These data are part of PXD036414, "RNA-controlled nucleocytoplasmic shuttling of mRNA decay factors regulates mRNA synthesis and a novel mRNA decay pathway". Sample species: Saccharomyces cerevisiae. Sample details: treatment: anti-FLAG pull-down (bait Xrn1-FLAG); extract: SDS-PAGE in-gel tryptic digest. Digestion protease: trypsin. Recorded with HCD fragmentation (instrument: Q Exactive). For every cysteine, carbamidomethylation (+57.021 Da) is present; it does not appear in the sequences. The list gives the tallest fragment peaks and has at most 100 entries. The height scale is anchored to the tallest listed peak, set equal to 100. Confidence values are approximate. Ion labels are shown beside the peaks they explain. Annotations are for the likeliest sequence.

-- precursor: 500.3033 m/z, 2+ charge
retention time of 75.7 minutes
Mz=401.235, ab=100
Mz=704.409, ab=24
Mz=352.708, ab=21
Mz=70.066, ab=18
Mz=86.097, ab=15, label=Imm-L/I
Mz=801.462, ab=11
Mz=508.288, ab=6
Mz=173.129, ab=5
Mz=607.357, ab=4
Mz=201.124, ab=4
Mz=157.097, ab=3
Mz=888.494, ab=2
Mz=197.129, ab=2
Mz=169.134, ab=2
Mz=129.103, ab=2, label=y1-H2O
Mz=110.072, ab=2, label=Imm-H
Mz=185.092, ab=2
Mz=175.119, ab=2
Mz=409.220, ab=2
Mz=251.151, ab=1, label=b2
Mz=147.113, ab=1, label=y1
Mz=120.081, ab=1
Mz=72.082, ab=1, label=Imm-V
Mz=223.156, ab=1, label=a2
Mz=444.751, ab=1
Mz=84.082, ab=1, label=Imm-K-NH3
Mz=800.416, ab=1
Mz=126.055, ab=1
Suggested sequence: HLIYVLNK
Est. probability: 90%
Modifications: none; Formula: C48H78N12O11; Calculated mass: 998.5913 Da; Error: +0.7 ppm; Explained intensity: 11%; Protein: Nucleolar GTP-binding protein 2 (NOG2, P53742); Location: 254-261; Protein's organism: Saccharomyces cerevisiae; Stretches of unproven order: H1-L2, I3-N7